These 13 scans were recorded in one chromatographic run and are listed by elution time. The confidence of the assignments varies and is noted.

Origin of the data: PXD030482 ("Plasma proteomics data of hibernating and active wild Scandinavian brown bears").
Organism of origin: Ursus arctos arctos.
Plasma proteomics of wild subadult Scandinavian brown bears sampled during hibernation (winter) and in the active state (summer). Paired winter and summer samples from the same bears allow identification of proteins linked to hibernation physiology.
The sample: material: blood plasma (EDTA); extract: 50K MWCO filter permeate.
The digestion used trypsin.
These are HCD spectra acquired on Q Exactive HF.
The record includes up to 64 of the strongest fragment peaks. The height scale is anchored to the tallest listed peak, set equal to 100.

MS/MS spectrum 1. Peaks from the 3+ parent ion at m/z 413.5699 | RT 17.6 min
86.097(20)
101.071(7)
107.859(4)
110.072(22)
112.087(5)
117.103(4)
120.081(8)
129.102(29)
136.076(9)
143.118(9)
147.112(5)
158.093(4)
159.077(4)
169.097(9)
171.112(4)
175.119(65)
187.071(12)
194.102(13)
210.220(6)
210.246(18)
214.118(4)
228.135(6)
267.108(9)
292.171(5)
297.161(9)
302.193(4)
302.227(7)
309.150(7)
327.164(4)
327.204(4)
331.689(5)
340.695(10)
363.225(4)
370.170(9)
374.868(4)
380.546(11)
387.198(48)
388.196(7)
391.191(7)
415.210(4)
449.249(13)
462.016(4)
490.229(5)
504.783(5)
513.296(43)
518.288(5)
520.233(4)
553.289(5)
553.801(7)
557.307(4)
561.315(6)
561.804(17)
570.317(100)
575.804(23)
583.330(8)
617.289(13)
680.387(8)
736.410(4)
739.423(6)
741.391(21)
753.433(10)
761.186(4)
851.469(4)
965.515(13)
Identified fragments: y1 175.119; y3 387.198; y3++ 194.102; y5 557.307; y7 741.391; y8++ 449.249; y9++ 513.296; y10++ 570.317; y10+++ 380.546; b2 214.118; b7 739.423; y1-NH3 158.093; y3-NH3 370.170; y9-NH3++ 504.783; y10-H2O++ 561.315; y10-NH3++ 561.804; internal GI-CO 143.118; internal GI 171.112; Imm-L/I 86.097; Imm-R-NH3 112.087
Peptide matches: {"VNKRPSGIPDR": 0.75}

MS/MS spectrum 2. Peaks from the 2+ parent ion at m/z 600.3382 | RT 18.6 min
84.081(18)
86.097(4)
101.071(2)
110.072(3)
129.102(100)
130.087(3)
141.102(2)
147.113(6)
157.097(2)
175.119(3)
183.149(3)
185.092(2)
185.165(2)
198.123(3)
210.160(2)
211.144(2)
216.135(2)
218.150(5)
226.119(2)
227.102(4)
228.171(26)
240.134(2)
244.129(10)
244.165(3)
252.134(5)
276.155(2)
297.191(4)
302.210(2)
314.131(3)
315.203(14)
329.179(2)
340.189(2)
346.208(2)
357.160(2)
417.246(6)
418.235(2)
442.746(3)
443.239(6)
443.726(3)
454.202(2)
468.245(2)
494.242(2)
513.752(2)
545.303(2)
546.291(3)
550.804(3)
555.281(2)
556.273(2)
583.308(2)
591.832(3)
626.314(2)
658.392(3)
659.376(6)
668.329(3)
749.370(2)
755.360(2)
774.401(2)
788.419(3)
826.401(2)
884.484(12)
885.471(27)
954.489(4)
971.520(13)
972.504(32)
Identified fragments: y1 147.113; y2 218.150; y3 346.208; y4 417.246; y5 546.291; y6 659.376; y7 788.419; y8 885.471; y8++ 443.239; y9 972.504; y10++ 550.804; b2 228.171; b3 315.203; y1-H2O 129.102; y1-NH3 130.087; y3-NH3 329.179; y9-H2O 954.489; b2-H2O 210.160; b2-NH3 211.144; b3-H2O 297.191; internal PEL 340.189; internal PELQ(deam)AQ 668.329; Imm-K-NH3 84.081; Imm-L/I 86.097; Imm-Q 101.071
Peptide matches: {"VKSPELQ(deam)AQAK": 0.95}

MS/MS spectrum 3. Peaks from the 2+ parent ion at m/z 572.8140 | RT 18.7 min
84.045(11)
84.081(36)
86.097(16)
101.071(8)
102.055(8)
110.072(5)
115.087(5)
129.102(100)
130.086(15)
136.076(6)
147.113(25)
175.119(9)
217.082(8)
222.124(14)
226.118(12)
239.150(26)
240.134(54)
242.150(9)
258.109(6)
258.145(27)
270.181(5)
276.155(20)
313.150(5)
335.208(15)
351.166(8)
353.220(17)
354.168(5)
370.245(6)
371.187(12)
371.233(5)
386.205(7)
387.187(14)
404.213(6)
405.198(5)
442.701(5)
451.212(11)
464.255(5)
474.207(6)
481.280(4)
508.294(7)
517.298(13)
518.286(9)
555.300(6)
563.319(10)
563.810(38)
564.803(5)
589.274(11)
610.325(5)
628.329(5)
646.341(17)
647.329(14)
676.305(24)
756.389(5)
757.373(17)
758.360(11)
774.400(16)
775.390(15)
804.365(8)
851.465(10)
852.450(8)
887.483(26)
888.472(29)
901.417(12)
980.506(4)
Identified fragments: y1 147.113; y2 276.155; y3 404.213; y4 517.298; y5 646.341; y6 774.400; y7 887.483; y8++ 508.294; b2 258.145; b3 371.233; b5 628.329; y1-H2O 129.102; y1-NH3 130.086; y3-H2O 386.205; y3-NH3 387.187; y6-H2O 756.389; y6-NH3 757.373; b2-H2O 240.134; b3-H2O 353.220; b4-H2O 481.280; b5-H2O 610.325; b7-H2O 851.465; b7-NH3 852.450; b8-H2O 980.506; a1 102.055; precursor-H2O++ 563.810; internal LQ 242.150; internal QE 258.109; internal KLQ 370.245; Imm-E-H2O 84.045; Imm-K-NH3 84.081; Imm-L/I 86.097; Imm-Q 101.071
Peptide matches: {"Q(deam)KLQELQEK": 0.98}

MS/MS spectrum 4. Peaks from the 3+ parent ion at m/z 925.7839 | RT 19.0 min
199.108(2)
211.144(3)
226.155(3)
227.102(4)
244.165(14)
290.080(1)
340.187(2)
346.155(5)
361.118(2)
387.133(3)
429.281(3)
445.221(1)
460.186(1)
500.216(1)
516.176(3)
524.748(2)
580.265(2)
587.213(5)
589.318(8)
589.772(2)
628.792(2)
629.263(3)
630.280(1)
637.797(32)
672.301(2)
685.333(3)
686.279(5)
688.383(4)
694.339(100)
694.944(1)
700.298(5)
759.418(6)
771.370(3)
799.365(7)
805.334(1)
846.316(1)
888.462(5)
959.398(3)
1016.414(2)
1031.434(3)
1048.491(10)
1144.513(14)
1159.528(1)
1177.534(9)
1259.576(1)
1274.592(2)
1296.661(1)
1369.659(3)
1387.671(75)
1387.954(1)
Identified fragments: none
Peptide matches: not identified

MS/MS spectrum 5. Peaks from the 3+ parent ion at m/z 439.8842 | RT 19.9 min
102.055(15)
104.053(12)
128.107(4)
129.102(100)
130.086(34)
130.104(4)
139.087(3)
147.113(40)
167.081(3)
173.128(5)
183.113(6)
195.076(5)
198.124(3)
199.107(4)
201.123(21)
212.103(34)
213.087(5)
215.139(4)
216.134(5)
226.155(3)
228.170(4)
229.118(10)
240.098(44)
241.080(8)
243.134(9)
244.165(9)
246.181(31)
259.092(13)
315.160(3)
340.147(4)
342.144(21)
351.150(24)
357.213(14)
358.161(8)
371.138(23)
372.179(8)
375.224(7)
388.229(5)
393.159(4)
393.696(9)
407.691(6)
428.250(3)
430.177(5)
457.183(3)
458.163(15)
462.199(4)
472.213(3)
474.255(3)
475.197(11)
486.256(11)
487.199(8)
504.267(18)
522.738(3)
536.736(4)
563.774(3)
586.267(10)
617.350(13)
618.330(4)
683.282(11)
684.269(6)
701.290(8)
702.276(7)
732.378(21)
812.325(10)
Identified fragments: y1 147.113; y2 246.181; y3 375.224; y4 504.267; y5 617.350; y6 732.378; y8++ 474.255; b2 240.098; b3 371.138; b5 586.267; b6 701.290; b6++ 351.150; b7++ 407.691; b8++ 472.213; b9++ 536.736; y1-H2O 129.102; y1-NH3 130.086; y2-H2O 228.170; y3-H2O 357.213; y4-H2O 486.256; b6-H2O 683.282; b6-NH3 684.269; b6-H2O++ 342.144; a2 212.103; internal SK-H2O 198.124; internal DL-CO 201.123; internal LE-CO 215.139; internal SK 216.134; internal DL 229.118; internal EE-H2O 241.080; internal LE 243.134; internal EE 259.092; internal DLE 358.161; internal LEE 372.179; internal MSKD 462.199; Imm-E 102.055; Imm-M 104.053; y1-H2O M+1 130.104
Peptide matches: {"QE(-h2o)MSKDLEEVK": 0.45, "QEMS(-h2o)KDLEEVK": 0.35}

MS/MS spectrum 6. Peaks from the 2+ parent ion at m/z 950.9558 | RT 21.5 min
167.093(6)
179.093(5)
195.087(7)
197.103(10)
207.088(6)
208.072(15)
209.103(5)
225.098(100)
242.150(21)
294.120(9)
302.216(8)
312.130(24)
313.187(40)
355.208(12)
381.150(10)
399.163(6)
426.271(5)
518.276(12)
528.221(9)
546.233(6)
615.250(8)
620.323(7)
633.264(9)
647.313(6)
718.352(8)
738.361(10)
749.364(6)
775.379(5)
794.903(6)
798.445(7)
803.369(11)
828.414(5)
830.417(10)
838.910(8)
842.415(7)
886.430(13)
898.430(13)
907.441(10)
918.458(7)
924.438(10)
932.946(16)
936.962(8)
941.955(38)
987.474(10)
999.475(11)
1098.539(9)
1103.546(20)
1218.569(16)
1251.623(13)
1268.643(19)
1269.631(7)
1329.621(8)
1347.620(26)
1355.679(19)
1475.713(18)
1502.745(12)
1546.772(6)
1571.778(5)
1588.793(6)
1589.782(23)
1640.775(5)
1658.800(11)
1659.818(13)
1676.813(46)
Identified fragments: y10 1268.643; y11 1355.679; y12 1502.745; y13 1589.782; y14 1676.813; y14++ 838.910; y15++ 907.441; b2 225.098; b3 312.130; b4 399.163; b5 546.233; b6 633.264; b12++ 647.313; y10-NH3 1251.623; y13-H2O 1571.778; y14-H2O 1658.800; y15-H2O++ 898.430; b2-H2O 207.088; b3-H2O 294.120; b4-H2O 381.150; b5-H2O 528.221; b6-H2O 615.250; a2 197.103; precursor-H2O++ 941.955
Peptide matches: {"SHSSFSYLSLSPDKW(diox)K": 0.35}

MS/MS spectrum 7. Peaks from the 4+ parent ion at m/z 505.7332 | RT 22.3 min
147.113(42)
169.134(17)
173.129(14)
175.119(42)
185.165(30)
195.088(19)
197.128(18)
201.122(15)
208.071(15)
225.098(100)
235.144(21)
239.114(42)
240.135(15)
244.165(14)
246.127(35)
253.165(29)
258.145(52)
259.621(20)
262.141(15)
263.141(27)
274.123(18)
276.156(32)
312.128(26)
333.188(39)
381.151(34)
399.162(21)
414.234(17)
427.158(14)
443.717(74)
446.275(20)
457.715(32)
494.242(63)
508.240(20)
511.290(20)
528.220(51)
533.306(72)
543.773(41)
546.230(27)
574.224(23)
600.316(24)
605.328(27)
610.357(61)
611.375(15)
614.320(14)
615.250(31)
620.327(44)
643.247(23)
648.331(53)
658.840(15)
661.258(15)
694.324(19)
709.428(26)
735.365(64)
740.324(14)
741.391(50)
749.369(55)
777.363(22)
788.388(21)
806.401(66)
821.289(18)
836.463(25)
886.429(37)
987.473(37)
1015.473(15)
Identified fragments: y1 147.113; y2 276.156; y6 620.327; y7 749.369; y8 886.429; y8++ 443.717; y9 987.473; y9++ 494.242; y10++ 543.773; y11++ 600.316; b2 225.098; b3 312.128; b4 399.162; b5 546.230; b6 661.258; b7 821.289; y2-H2O 258.145; b4-H2O 381.151; b5-H2O 528.220; b6-H2O 643.247; internal VT-CO 173.129; internal VT 201.122; internal TH 239.114; internal C(cam)L-CO 246.127; internal C(cam)L 274.123
Peptide matches: {"SHSSFS(fo)C(cam)LVTHEGSTVEK": 0.90}

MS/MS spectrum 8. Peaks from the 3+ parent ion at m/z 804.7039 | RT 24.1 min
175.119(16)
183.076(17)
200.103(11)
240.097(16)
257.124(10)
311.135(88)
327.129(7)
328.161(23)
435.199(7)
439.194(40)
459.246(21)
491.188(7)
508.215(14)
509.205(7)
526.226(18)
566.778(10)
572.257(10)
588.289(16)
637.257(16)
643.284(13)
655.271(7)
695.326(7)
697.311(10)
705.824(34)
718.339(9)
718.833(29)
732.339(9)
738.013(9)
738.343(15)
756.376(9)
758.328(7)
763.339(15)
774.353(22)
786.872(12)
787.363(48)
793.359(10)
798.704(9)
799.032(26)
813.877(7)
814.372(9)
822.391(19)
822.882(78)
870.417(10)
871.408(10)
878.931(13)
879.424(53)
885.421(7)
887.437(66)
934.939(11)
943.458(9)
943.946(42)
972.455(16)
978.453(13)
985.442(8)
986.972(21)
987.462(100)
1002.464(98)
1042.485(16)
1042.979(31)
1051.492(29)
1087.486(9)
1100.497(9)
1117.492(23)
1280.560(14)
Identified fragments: none
Peptide matches: no reliable match

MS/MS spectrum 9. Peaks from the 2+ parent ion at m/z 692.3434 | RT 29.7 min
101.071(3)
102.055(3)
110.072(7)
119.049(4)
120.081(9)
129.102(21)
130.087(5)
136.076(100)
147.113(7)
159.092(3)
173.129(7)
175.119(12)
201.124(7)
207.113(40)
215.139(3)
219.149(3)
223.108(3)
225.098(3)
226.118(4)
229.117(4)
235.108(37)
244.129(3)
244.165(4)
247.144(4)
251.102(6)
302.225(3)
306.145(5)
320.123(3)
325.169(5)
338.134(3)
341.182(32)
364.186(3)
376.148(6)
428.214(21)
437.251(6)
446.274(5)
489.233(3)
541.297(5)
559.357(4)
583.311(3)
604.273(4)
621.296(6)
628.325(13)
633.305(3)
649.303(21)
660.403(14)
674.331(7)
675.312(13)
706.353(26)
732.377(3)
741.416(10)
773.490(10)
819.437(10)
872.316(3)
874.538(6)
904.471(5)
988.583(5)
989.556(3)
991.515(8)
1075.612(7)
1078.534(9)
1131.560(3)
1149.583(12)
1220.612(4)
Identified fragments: y1 147.113; y2 244.129; y3 341.182; y4 428.214; y5 541.297; y6 628.325; y7 741.416; y8 904.471; y9 991.515; y10 1078.534; y11 1149.583; y12 1220.612; b2 235.108; b3 306.145; y1-H2O 129.102; y1-NH3 130.087; y2-H2O 226.118; y11-H2O 1131.560; a2 207.113; internal LS-CO 173.129; internal LS 201.124; internal SY-CO 223.108; internal SY 251.102; internal SSY-H2O 320.123; internal SSY 338.134; internal SYL 364.186; Imm-Y 136.076
Peptide matches: {"YAASSYLSLSPD(-h2o)K": 0.90}

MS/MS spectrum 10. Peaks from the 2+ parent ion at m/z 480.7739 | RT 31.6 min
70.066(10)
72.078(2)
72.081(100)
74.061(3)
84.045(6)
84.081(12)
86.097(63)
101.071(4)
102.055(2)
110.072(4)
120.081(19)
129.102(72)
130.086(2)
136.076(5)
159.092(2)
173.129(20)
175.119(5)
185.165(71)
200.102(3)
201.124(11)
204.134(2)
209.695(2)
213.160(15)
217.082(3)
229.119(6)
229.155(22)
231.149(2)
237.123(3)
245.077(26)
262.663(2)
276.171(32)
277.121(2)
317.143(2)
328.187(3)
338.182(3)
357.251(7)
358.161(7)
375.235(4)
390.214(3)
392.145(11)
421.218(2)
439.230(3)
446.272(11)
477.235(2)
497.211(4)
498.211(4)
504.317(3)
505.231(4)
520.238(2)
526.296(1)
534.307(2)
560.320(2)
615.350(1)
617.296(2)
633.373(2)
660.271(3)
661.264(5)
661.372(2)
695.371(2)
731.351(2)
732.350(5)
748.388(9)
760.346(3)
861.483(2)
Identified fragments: y2 229.155; y3 357.251; y4 504.317; y6 748.388; b2 213.160; b3 328.187; y5-H2O 615.350; a2 185.165; internal LD-CO 201.124; internal DE-CO 217.082; internal LD 229.119; internal DE 245.077; internal FK 276.171; internal LDE 358.161; internal DEF 392.145; internal LDEF 505.231; internal DEFK 520.238; Imm-P 70.066; Imm-V 72.081; Imm-E-H2O 84.045; Imm-K-NH3 84.081; Imm-L/I 86.097; Imm-E 102.055; Imm-F 120.081
Peptide matches: {"VLDEFKPL": 0.85}

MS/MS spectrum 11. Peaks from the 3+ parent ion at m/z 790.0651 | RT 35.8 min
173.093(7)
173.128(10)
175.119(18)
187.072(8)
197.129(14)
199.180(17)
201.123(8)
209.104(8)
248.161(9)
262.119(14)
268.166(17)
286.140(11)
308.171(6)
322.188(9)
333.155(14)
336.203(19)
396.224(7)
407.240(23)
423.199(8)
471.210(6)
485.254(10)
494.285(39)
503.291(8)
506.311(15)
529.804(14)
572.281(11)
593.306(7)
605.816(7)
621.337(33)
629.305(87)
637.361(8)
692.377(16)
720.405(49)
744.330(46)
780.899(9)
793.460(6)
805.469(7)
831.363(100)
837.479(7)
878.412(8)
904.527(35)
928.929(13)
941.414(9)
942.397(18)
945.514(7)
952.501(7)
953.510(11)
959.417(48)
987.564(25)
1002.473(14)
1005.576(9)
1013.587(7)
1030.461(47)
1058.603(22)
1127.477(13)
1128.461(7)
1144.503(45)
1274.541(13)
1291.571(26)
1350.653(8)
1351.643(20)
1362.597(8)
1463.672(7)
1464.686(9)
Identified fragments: y1 175.119; y2 322.188; y3 485.254; y4 572.281; y5 629.305; y6 744.330; y7 831.363; y8 959.417; y9 1030.461; y10 1144.503; y11 1291.571; y12 1362.597; b3 336.203; b4 407.240; b5 506.311; b6 621.337; b7 720.405; b8++ 396.224; b9 904.527; b10 1005.576; b10++ 503.291; y8-H2O 941.414; y8-NH3 942.397; y8-H2O++ 471.210; y10-NH3 1127.477; y11-NH3 1274.541; b10-H2O 987.564; b10-H2O++ 494.285; b11-H2O 1058.603; b11-H2O++ 529.804; internal TA 173.093; internal HA 209.104; internal FN 262.119; internal AVD 286.140; internal VHA 308.171; internal AFN 333.155; internal HAVD 423.199
Peptide matches: {"VVHAVDVALTAFNAQSN(deam)GSYFR picked at isotope +1": 0.90}

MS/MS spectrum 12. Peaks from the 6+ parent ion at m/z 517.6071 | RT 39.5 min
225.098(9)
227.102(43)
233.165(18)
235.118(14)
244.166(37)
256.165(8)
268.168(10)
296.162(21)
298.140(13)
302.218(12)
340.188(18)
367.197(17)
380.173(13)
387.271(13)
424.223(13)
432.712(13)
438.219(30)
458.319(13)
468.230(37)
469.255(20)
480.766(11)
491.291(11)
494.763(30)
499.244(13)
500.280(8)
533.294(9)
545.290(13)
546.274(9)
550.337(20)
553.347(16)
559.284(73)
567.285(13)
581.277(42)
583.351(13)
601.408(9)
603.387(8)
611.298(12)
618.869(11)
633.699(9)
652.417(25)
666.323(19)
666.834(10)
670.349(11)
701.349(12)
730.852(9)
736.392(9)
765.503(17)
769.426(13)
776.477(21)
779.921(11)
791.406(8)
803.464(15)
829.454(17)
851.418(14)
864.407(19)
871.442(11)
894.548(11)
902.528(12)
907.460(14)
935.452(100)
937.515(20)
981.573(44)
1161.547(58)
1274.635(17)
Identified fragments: y5 533.294; y6 670.349; y7 769.426; y9 937.515; y9++ 469.255; b7 871.442; b23-H2O++ 1274.635; a2 233.165
Peptide matches: {"FLSHC(cam)LLVTLASHHPAEFTPAVHASLDK picked at isotope +2": 0.60}

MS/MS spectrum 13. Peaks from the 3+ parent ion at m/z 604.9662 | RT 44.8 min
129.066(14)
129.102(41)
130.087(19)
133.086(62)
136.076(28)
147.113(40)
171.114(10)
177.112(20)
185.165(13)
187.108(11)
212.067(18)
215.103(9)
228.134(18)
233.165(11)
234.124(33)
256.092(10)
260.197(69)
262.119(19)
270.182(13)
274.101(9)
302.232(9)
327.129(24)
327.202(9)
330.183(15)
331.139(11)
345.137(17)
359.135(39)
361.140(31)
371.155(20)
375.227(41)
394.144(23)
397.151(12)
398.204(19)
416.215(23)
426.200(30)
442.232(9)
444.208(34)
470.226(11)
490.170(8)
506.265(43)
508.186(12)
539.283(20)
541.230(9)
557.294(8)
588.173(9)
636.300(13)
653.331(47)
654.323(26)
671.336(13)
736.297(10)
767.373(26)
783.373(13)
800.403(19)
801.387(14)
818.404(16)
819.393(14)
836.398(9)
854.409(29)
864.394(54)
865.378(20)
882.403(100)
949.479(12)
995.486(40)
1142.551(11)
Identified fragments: y1 147.113; y2 260.197; y3 375.227; y4 506.265; y5 653.331; y6 767.373; y7 882.403; y8 995.486; y9 1142.551; b2 129.066; b4 345.137; b5 444.208; b6 557.294; b7 671.336; b8 818.404; y1-H2O 129.102; y1-NH3 130.087; y5-NH3 636.300; y7-H2O 864.394; y7-NH3 865.378; b4-H2O 327.129; b5-H2O 426.200; b6-H2O 539.283; b8-H2O 800.403; b8-NH3 801.387; a5 416.215; internal DV-CO 187.108; internal DV 215.103; internal IN 228.134; internal NF-CO 234.124; internal GTD-H2O 256.092; internal NF 262.119; internal GTD 274.101; internal VIN 327.202; internal FMD 394.144; internal DVIN 442.232; internal S(fo)NFM 508.186
Peptide matches: {"AGTDVINFLS(fo)NFMDLK": 0.90}